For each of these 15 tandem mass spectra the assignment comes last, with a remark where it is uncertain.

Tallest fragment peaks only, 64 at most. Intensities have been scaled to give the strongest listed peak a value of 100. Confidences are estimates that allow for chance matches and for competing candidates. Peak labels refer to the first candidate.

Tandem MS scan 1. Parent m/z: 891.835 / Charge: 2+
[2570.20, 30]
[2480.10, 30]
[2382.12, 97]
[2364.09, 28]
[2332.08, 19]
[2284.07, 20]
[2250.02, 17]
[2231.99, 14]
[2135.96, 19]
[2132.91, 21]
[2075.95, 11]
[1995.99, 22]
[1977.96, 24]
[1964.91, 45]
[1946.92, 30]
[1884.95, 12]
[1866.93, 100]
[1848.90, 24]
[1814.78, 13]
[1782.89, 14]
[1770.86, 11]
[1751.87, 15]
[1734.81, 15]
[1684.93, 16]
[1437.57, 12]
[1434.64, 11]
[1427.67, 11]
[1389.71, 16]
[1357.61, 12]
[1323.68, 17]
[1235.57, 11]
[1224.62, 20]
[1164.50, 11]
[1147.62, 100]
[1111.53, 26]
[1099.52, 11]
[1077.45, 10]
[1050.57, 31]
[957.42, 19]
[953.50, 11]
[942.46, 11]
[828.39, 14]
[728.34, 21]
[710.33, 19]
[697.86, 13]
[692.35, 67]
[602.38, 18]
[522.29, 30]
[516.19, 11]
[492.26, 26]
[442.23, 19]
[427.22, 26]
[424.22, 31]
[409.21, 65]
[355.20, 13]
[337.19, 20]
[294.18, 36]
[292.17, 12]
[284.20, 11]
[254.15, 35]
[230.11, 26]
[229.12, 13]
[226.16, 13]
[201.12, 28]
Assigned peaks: b2 230.11 | y6-H3PO4 728.34
Sequence: TQT(ph)GDSSSIS(ph)SFSYR
Confidence: unlikely, 10%
Alternatives: TQT(ph)GDSSSISS(ph)FSYR (unlikely, 5%); TQT(ph)GDSSSISSFS(ph)YR (unlikely, 5%); TQTGDS(ph)SSIS(ph)SFSYR (unlikely, 5%)
The site of the modification is ambiguous.

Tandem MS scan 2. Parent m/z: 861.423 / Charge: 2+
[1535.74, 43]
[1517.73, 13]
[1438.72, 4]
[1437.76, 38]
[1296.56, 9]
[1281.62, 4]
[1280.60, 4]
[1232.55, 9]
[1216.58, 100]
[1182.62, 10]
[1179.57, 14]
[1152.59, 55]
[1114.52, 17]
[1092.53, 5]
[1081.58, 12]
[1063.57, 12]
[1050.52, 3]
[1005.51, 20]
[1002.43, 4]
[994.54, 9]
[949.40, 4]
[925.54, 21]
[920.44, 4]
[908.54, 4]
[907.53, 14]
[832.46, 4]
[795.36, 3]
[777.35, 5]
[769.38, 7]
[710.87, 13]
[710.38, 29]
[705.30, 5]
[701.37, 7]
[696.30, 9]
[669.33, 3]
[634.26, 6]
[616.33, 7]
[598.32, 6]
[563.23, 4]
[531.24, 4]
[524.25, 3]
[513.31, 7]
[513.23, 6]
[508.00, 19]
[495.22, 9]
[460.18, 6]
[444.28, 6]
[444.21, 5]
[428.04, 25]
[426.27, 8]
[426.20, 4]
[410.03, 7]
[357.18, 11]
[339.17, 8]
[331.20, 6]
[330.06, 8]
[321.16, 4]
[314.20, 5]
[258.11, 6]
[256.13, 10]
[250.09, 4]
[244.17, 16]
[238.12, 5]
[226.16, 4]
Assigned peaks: y2 244.17 | y4 524.25 | y6 696.30 | y7 795.36 | y9 1005.51 | y10 1092.53 | y11 1179.57 | y12 1280.60 | y15 1535.74 | y2-H2O 226.16 | y4-H3PO4 426.27 | y6-H3PO4 598.32 | y7-H2O 777.35 | y9-H3PO4 907.53 | y11-H3PO4 1081.58 | y15-H3PO4 1437.76 | y15-H2O 1517.73 | int. PGT-H2O 238.12 | int. PGT 256.13 | int. PGTT 357.18 | int. PGTTSS 531.24
Sequence: SVPGTTSSPLVGDIS(ph)PK
Confidence: probable, 95%

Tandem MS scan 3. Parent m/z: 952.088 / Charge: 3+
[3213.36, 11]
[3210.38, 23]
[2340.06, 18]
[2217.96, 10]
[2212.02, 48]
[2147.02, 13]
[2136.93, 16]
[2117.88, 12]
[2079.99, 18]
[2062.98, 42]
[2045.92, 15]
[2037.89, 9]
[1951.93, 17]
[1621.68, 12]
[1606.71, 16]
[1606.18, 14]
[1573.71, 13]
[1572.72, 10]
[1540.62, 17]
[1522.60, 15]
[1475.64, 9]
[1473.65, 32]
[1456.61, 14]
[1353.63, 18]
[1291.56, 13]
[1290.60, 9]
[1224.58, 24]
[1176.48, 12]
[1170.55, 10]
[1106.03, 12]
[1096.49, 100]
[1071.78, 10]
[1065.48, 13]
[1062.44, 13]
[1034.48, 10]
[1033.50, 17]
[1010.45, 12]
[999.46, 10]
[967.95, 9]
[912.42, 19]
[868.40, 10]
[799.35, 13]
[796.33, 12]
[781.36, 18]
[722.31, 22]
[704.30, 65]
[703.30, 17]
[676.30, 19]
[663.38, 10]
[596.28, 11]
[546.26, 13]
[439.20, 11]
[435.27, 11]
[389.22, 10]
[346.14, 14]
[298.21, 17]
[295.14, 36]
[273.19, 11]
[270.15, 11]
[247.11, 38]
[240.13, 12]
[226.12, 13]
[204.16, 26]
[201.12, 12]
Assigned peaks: y6 781.36 | y7 868.40 | y9 1096.49 | y10 1224.58 | y11 1353.63 | y15^2 912.42 | y16 1951.93 | y17 2079.99 | y18^2 1106.03 | y19 2340.06 | y19^2 1170.55 | b2 201.12 | y16-NH3^2 967.95 | y17-NH3 2062.98 | y18-CH4SO 2147.02 | b3-H3PO4 270.15 | b5-H3PO4 546.26 | b22-H3PO4^2 1291.56
Sequence: SLS(ph)FEMQQDELIEKPMSPM(ox)QYAR
Confidence: probable, 85%
Alternatives: S(ph)LSFEMQQDELIEKPMSPM(ox)QYAR (unlikely, 15%)
The site of the modification is ambiguous.

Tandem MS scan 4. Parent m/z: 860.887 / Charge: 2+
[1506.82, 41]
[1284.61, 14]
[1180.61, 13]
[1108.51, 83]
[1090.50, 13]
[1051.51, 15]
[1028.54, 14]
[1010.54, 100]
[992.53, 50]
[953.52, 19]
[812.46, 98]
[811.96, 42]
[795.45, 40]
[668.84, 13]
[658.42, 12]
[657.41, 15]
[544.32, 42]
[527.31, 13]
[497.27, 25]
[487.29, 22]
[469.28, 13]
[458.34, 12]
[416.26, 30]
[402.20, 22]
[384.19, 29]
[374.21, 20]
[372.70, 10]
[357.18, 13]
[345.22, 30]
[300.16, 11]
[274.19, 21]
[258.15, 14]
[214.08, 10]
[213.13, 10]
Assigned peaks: y2 274.19 | y3 345.22 | y4 416.26 | y5 544.32 | y6 657.41 | b3 258.15 | b5 402.20 | y10-H3PO4 1051.51 | y11-H3PO4 1108.51 | b5-H2O 384.19 | b6-H2O 497.27 | a5 374.21
Sequence: LGSSGLGS(ph)AS(ph)SIQAAVR
Confidence: possible, 50%
Alternatives: LGSSGLGS(ph)ASS(ph)IQAAVR (possible, 40%); LGSSGLGSAS(ph)S(ph)IQAAVR (unlikely, 10%)
The site of the modification is ambiguous.

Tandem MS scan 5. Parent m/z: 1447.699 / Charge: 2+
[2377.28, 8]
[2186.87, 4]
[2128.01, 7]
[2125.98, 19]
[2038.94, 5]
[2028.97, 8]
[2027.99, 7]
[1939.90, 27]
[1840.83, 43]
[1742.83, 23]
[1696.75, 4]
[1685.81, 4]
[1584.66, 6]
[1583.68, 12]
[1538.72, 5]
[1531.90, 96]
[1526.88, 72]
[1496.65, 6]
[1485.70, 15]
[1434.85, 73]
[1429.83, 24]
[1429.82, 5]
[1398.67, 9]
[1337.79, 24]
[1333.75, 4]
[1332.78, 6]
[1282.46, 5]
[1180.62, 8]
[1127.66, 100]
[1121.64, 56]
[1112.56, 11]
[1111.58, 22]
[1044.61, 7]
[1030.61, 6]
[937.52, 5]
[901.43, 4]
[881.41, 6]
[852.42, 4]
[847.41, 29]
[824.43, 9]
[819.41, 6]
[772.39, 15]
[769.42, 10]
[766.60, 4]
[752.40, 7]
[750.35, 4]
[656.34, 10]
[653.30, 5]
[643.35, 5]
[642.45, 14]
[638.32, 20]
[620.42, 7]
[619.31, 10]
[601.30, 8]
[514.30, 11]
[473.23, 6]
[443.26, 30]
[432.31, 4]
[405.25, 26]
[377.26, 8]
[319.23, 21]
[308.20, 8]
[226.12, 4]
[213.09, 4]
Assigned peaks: y4 443.26 | y5 514.30 | y6 643.35 | y7 772.39 | y8 901.43 | y10 1111.58 | y13 1496.65 | y14 1583.68 | y15 1696.75 | y17 1840.83 | y18 1939.90 | y19 2038.94 | y20 2125.98 | b7 656.34 | b8 769.42 | y13-H3PO4 1398.67 | y14-H3PO4 1485.70 | y16-H3PO4 1685.81 | y17-H3PO4 1742.83 | y20-H3PO4 2027.99 | b7-H2O 638.32 | b8-NH3 752.40 | b10-H2O 937.52 | b13-H2O 1180.62
Sequence: LSAQGQAISVVGSLSSMS(ph)PLEEEAPQAK
Confidence: probable, 90%
Alternatives: LSAQGQAISVVGSLSS(ph)MSPLEEEAPQAK (unlikely, 5%)
The site of the modification is ambiguous.

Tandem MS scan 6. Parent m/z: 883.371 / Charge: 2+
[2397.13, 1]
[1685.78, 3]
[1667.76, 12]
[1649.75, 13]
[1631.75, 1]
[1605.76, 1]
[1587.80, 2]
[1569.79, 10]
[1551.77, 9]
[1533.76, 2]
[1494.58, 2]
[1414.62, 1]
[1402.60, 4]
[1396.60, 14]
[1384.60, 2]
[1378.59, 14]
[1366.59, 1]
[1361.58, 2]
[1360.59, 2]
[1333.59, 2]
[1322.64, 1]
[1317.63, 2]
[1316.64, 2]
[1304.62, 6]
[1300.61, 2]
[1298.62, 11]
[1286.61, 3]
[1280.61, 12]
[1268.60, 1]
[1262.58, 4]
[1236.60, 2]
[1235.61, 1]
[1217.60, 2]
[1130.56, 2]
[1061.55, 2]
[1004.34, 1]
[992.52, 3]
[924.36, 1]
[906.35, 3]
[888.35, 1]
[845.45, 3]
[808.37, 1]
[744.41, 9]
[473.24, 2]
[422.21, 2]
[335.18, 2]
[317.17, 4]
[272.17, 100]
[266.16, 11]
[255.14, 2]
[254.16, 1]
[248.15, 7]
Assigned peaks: y2 272.17 | y6 744.41 | y7 845.45 | y8 992.52 | y11 1333.59 | b2 266.16 | b12 1494.58 | y2-H2O 254.16 | y2-NH3 255.14 | y9-H3PO4 1061.55 | y11-H3PO4 1235.61 | y12-H3PO4 1402.60 | b2-H2O 248.15 | b3-H3PO4 335.18 | b4-H3PO4 422.21 | b8-H3PO4 924.36 | b8-H2O 1004.34 | b12-H3PO4 1396.60 | int. PFID 473.24
Sequence: HKS(ph)SSS(ph)FTPFIDPR
Confidence: likely, 70%
Alternatives: HKS(ph)SS(ph)SFTPFIDPR (unlikely, 25%)
The site of the modification is ambiguous.

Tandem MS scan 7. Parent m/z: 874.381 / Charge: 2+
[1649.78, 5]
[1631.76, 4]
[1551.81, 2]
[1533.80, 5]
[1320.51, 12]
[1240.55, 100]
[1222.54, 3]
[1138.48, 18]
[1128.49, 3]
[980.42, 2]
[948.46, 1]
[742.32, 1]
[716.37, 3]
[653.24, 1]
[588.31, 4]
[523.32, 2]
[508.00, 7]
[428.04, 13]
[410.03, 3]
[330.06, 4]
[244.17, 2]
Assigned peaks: y2 244.17 | y5-H3PO4 523.32
Sequence: NTSAEKELSS(ph)PIS(ph)PK
Confidence: unlikely, 20%
Alternatives: NTS(ph)AEKELSSPIS(ph)PK (unlikely, 10%); NT(ph)SAEKELSSPIS(ph)PK (unlikely, 10%); NTSAEKELS(ph)SPIS(ph)PK (unlikely, 5%)
The site of the modification is ambiguous.

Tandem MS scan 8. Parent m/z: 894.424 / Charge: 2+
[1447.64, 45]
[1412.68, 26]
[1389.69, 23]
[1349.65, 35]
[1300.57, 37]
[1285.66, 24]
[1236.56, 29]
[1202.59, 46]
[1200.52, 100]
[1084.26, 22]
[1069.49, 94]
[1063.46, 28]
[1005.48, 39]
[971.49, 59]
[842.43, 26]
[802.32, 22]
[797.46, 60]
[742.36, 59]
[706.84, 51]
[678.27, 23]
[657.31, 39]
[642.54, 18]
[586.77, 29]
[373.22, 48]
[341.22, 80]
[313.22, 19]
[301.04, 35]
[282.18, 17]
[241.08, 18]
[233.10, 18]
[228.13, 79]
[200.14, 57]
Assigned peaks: y3 373.22 | y6 802.32 | y9 1069.49 | y12 1300.57 | y13 1447.64 | b2 228.13 | b3 341.22 | y9-H3PO4 971.49 | y9-CH4SO 1005.48 | y12-H3PO4 1202.59 | y12-CH4SO 1236.56 | y13-H3PO4 1349.65 | a2 200.14 | a3 313.22
Sequence: NLLFSGSPAVTM(ox)T(ph)PTR
Confidence: likely, 70%
Alternatives: NLLFSGSPAVT(ph)M(ox)TPTR (unlikely, 15%)
The site of the modification is ambiguous.

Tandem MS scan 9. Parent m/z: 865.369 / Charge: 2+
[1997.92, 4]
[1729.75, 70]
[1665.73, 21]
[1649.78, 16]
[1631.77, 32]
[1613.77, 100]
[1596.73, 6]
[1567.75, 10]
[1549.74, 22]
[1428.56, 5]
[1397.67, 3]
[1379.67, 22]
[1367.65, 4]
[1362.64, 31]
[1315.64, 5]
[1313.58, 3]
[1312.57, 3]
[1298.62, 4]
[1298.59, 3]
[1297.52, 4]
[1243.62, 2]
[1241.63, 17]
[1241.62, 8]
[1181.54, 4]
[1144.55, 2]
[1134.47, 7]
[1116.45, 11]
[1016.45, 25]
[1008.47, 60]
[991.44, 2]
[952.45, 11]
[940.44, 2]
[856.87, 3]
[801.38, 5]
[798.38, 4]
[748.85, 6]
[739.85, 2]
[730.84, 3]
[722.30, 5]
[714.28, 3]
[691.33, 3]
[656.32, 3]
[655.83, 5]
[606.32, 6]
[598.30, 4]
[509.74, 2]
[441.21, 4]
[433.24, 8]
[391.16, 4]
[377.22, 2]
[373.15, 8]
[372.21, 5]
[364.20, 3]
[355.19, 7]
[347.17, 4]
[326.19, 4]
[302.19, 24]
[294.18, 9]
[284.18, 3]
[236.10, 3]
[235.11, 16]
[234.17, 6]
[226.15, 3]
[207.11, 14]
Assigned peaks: y2 294.18 | y3 441.21 | y8 1016.45 | y9 1144.55 | y10 1241.62 | b2 235.11 | b6 714.28 | y3-CH4SO 377.22 | y8-CH4SO 952.45 | y12-H3PO4 1397.67 | b4-H3PO4 391.16 | a2 207.11 | p-NH3^2 856.87
Sequence: YASS(ph)PKPNNSYM(ox)FK
Confidence: likely, 70%
Alternatives: YAS(ph)SPKPNNSYM(ox)FK (unlikely, 20%)
The site of the modification is ambiguous.

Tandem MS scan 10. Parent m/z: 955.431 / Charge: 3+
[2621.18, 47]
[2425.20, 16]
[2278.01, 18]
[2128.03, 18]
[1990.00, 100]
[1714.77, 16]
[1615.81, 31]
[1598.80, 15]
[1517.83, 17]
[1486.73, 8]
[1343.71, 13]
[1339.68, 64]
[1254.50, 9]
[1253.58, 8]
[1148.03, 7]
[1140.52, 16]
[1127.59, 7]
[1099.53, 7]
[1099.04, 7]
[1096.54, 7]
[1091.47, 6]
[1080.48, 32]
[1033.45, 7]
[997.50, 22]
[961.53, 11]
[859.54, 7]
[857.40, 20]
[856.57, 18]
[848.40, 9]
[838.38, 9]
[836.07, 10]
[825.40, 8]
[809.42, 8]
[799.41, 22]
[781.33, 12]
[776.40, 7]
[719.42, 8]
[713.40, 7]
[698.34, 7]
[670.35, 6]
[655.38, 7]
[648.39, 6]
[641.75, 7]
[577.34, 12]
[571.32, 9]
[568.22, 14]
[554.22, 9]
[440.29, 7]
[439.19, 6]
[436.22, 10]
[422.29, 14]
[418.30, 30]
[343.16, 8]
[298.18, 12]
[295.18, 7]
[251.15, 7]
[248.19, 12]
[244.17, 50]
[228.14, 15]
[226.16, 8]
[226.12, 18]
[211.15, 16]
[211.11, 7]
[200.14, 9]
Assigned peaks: y2 244.17 | y4 440.29 | y6 655.38 | y10 1127.59 | y12 1339.68 | y12^2 670.35 | y13 1486.73 | y18 1990.00 | y23 2621.18 | y2-H2O 226.16 | b3-H2O 226.12
Sequence: GSVPLS(ph)SS(ph)PPATHFPDETEITNPVPK
Confidence: unlikely, 25%
Alternatives: GSVPLSS(ph)S(ph)PPATHFPDETEITNPVPK (unlikely, 15%); GS(ph)VPLS(ph)SSPPATHFPDETEITNPVPK (unlikely, 15%); GS(ph)VPLSSS(ph)PPATHFPDETEITNPVPK (unlikely, 10%)
The site of the modification is ambiguous.

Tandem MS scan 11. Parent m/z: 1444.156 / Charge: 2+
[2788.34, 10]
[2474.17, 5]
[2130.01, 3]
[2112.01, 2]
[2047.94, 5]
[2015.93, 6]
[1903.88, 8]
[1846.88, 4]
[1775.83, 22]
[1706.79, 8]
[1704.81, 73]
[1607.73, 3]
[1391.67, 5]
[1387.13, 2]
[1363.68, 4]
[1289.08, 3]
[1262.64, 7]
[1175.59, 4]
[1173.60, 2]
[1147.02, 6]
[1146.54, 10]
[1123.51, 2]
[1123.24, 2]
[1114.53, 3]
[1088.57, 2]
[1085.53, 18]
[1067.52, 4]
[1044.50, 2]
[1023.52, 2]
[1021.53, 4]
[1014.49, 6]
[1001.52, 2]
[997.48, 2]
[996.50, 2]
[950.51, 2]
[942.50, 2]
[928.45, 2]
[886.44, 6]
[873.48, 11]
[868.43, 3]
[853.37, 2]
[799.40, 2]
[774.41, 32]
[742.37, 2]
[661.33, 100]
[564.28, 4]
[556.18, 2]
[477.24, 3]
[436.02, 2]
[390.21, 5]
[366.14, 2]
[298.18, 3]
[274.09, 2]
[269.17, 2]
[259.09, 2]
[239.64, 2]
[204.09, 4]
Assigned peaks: y3 390.21 | y4 477.24 | y5 564.28 | y6 661.33 | y7 774.41 | y8 873.48 | y9 1001.52 | y10 1088.57 | y11 1175.59 | y12 1262.64 | y13 1391.67 | y15 1607.73 | y16 1704.81 | y17 1775.83 | y18 1846.88 | y19 1903.88 | y21 2047.94 | y23^2 1146.54 | y23-CH4SO^2 1114.53 | y25-H3PO4 2474.17 | b3-H2O 298.18 | b7-H3PO4 742.37 | b8-H3PO4 799.40 | b9-H3PO4 886.44 | b11-H3PO4 1014.49 | b12-H3PO4 1085.53 | b21-H3PO4 2015.93 | int. EE 259.09
Sequence: ITTLS(ph)PM(ox)GSGAAPSEESSSQVLPSSSQR
Confidence: possible, 45%
Alternatives: ITT(ph)LSPM(ox)GSGAAPSEESSSQVLPSSSQR (possible, 40%); IT(ph)TLSPM(ox)GSGAAPSEESSSQVLPSSSQR (unlikely, 15%)
The site of the modification is ambiguous.

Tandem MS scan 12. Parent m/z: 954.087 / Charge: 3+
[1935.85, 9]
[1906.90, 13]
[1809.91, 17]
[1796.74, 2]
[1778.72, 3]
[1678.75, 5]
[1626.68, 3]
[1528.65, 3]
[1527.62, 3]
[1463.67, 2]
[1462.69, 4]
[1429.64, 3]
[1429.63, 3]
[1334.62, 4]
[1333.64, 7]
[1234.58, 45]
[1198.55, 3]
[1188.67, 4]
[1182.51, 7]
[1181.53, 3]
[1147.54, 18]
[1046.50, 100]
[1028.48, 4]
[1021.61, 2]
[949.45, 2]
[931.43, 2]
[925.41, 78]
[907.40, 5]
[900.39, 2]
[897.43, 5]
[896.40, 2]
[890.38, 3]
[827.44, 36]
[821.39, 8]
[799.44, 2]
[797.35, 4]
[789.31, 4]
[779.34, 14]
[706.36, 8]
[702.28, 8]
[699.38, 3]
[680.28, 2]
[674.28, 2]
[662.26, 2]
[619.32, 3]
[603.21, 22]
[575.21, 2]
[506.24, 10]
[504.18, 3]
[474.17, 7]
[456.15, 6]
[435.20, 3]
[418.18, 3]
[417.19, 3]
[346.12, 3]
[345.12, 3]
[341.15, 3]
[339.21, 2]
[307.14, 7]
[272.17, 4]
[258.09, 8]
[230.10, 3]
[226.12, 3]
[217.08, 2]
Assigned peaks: y2 307.14 | y3 435.20 | y4 506.24 | y5 619.32 | y6 706.36 | y7 821.39 | y8 949.45 | y9 1046.50 | y10 1147.54 | y11 1234.58 | y12 1333.64 | y13 1462.69 | y15 1678.75 | y17 1935.85 | b7 797.35 | b8 925.41 | b10 1182.51 | b13 1527.62 | b14 1626.68 | y3-H2O 417.19 | y3-NH3 418.18 | y8-H2O 931.43 | y9-H2O 1028.48 | b3-H3PO4 339.21 | b6-H2O 680.28 | b7-H3PO4 699.38 | b7-H2O 779.34 | b8-H3PO4 827.44 | b8-H2O 907.40 | b13-H3PO4 1429.63 | b16-H2O 1796.74 | int. SE 217.08 | int. QP 226.12 | int. PC(cam)-CO 230.10 | int. PC(cam) 258.09 | int. PQD 341.15 | int. PC(cam)S 345.12 | int. SEE 346.12 | int. PC(cam)SE 474.17 | int. PC(cam)SEE 603.21 | int. PC(cam)SEEV 702.28
Sequence: RIS(ph)SSSVQPC(cam)SEEVSTPQDSLAQC(cam)K
Confidence: possible, 40%
Alternatives: RISS(ph)SSVQPC(cam)SEEVSTPQDSLAQC(cam)K (unlikely, 30%); RISSS(ph)SVQPC(cam)SEEVSTPQDSLAQC(cam)K (unlikely, 20%)
The site of the modification is ambiguous.

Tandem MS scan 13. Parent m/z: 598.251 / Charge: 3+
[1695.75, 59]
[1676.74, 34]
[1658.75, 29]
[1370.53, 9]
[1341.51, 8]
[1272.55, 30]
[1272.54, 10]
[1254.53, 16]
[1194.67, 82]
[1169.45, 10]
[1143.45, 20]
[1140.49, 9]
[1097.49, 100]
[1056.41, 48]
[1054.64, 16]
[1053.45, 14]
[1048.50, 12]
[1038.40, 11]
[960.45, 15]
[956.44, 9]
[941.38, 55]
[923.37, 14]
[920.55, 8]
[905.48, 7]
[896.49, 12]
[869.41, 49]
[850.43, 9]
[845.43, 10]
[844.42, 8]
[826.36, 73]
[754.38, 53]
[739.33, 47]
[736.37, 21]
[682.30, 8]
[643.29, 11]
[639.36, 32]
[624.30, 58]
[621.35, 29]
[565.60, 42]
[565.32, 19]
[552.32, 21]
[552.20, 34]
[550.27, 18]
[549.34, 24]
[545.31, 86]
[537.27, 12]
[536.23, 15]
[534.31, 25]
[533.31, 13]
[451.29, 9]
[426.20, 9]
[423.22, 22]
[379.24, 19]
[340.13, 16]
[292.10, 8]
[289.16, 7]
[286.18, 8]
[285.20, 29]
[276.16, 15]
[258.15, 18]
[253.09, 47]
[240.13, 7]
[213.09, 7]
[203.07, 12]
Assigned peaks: y2 276.16 | y3 423.22 | y4 537.27 | y5 624.30 | y6 739.33 | y7 826.36 | y8 941.38 | y9 1056.41 | y10 1143.45 | b2 285.20 | b10 1169.45 | b12 1370.53 | y2-H2O 258.15 | y8-H2O 923.37 | y9-H2O 1038.40 | b5-H3PO4 552.32 | b6-H3PO4 639.36 | b7-H3PO4 754.38 | b8-H3PO4 869.41 | b9-H3PO4 956.44 | b12-H3PO4 1272.55 | p-H3PO4^3 565.60 | int. SD 203.07
Sequence: RKPS(ph)TSDDSDSNFEK
Confidence: probable, 85%
Alternatives: RKPST(ph)SDDSDSNFEK (unlikely, 10%)
The site of the modification is ambiguous.

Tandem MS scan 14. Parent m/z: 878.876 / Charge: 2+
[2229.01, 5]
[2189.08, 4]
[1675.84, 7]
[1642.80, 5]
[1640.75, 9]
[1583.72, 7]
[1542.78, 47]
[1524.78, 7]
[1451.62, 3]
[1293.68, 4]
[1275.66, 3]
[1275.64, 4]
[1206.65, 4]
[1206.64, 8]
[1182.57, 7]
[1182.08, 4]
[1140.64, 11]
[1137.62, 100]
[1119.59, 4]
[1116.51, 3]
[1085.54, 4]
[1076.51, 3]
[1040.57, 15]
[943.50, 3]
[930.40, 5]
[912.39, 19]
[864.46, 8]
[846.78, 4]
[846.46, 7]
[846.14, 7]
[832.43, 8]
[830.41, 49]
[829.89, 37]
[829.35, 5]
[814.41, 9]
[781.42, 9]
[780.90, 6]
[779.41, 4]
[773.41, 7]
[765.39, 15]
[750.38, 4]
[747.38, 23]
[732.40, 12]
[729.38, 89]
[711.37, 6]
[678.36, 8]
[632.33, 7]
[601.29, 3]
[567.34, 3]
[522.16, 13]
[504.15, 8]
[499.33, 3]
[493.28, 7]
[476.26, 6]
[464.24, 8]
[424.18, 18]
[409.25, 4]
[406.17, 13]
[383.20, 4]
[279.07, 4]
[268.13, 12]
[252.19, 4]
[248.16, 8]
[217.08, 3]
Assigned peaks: y2 248.16 | y4 464.24 | y6 632.33 | y7 729.38 | y9 943.50 | y10 1040.57 | y11 1137.62 | b2 279.07 | y7-H2O 711.37 | y11-H2O 1119.59 | y12-H3PO4 1206.64 | y13-H3PO4 1293.68 | b3-H3PO4 268.13 | b5-H3PO4 522.16 | b8-H3PO4 829.35 | b9-H3PO4 930.40 | p-H3PO4^2 829.89 | int. SE 217.08 | int. PPIT 409.25
Sequence: T(ph)PSSS(ph)PPITPPASETK
Confidence: probable, 90%
Alternatives: T(ph)PSS(ph)SPPITPPASETK (unlikely, 5%)
The site of the modification is ambiguous.

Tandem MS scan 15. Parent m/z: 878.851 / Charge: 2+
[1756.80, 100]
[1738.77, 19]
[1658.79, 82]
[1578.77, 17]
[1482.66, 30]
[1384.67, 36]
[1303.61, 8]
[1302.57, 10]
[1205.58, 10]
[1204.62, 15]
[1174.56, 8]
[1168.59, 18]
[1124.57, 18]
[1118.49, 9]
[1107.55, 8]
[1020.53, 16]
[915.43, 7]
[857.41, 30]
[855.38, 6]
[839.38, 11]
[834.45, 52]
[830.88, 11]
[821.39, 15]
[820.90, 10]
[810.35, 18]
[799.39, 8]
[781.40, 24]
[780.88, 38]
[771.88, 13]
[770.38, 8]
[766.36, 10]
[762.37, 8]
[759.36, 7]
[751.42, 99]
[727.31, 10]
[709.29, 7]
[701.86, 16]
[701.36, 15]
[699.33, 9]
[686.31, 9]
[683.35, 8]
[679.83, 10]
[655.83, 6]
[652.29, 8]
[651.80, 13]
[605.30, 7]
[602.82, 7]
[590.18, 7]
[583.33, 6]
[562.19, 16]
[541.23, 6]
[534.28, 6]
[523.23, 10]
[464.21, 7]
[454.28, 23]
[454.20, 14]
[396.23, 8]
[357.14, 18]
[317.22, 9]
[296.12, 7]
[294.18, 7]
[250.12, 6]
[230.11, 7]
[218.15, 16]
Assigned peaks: y2 218.15 | y3 317.22 | y4 454.28 | y5 583.33 | y7 751.42 | y9 1118.49 | y11 1302.57 | y11^2 651.80 | y8-H3PO4 834.45 | y9-H3PO4 1020.53 | y10-H3PO4 1107.55 | y11-H3PO4 1204.62 | y11-H3PO4^2 602.82 | y12-H3PO4^2 686.31 | b4-H3PO4 357.14 | b5-H3PO4 454.20 | b6-H3PO4 541.23 | b7-H3PO4 727.31 | int. PAEHVA 605.30
Sequence: SAES(ph)PSWT(ph)PAEHVAK
Confidence: probable, 95%

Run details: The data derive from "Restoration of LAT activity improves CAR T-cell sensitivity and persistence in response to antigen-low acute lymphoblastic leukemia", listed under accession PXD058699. The sample analysed here came from Homo sapiens. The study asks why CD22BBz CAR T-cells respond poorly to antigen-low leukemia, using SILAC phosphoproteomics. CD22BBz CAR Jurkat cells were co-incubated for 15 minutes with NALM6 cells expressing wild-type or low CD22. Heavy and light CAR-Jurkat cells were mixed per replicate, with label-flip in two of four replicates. Cleaved with trypsin. Which instrument? Q Exactive HF-X. Fragments with a clear isotope pattern were recalculated as singly charged ions.